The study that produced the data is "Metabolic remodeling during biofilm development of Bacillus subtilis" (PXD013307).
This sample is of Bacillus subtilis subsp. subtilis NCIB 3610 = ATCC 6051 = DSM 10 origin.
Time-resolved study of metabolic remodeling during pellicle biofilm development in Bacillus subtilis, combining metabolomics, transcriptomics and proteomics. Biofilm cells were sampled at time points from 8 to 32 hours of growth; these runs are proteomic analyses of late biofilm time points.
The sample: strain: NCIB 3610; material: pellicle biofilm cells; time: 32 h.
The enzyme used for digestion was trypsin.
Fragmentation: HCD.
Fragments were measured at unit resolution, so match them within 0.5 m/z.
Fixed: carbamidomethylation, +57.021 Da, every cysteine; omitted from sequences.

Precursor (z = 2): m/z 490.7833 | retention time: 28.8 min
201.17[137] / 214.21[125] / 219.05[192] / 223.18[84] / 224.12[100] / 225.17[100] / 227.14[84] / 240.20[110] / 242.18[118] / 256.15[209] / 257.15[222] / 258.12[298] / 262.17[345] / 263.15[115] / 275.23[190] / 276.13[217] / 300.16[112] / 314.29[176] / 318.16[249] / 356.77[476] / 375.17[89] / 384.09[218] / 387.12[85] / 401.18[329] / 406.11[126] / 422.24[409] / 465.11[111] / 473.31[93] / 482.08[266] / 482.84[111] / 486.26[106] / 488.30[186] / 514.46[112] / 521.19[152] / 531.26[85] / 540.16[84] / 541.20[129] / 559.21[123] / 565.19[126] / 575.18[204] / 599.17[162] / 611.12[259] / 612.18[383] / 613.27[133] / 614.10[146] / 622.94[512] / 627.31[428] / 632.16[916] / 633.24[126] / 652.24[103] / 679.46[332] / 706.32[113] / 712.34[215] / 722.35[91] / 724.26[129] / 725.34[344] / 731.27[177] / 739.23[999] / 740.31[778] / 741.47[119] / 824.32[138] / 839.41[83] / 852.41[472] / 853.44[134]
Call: KISMVFQK
Conf.: 0.99
PTMs: none
Formula: C45H77N11O11S
Monoisotopic mass: 979.5525 Da
Matched intensity: 26%
Protein: Glycine betaine transport ATP-binding protein OpuAA (opuAA, P46920)
Residues: 112-119
Order taken from the database: Q7-K8
Peaks accounted for: 214.21 a2 | 224.12 b2-H2O | 225.17 b2-NH3 | 242.18 b2 | 257.15 y2-H2O | 258.12 y2-NH3 | 275.23 y2 | 422.24 y3 | 521.19 y4 | 559.21 b5 | 652.24 y5 | 706.32 b6 | 739.23 y6 | 852.41 y7 | 853.44 y7 M+1